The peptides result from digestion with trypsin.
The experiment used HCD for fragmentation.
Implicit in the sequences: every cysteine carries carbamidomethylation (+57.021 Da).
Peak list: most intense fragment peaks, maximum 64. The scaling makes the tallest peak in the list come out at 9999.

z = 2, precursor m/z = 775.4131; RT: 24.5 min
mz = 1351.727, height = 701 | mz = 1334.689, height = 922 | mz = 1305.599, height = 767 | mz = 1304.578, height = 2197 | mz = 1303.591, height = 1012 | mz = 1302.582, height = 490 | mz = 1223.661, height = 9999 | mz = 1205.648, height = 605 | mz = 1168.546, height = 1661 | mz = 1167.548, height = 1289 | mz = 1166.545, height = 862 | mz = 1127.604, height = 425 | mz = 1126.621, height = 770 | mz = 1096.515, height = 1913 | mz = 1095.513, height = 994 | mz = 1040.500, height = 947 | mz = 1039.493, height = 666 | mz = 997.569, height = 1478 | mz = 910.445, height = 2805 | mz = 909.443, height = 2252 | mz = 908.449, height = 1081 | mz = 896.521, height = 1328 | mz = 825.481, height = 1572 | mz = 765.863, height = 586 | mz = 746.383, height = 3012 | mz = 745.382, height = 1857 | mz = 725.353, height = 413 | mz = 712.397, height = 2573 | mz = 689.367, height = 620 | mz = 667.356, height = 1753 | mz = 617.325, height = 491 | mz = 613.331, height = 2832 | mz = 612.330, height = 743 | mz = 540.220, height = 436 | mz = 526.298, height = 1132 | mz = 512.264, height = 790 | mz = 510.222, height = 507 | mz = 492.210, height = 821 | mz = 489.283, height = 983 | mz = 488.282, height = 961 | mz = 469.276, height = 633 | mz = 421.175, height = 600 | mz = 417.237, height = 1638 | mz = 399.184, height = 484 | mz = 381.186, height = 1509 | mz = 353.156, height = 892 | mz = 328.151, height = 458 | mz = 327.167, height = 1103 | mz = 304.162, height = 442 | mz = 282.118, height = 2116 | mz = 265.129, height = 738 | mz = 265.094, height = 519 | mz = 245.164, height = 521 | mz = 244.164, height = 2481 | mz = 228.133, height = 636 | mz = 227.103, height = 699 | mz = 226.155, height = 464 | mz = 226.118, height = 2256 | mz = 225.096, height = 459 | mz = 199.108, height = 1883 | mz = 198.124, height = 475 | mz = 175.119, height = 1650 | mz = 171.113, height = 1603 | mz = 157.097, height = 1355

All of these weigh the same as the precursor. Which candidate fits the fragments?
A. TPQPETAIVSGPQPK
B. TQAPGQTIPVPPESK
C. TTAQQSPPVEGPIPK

A, namely TPQPETAIVSGPQPK.

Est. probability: 99%
Matched peaks: 171.113 = a2 | 198.124 = int. PQ-CO | 199.108 = b2 | 226.118 = int. PQ | 226.155 = y2-H2O | 227.103 = int. PE | 244.164 = y2 | 327.167 = b3 | 328.151 = int. PET | 469.276 = y4 | 526.298 = y5 | 612.330 = y12^2 | 613.331 = y6 | 667.356 = y13-H2O^2 | 712.397 = y7 | 725.353 = b7 | 825.481 = y8 | 896.521 = y9 | 997.569 = y10 | 1126.621 = y11 | 1205.648 = y12-H2O | 1223.661 = y12 | 1334.689 = y13-NH3 | 1351.727 = y13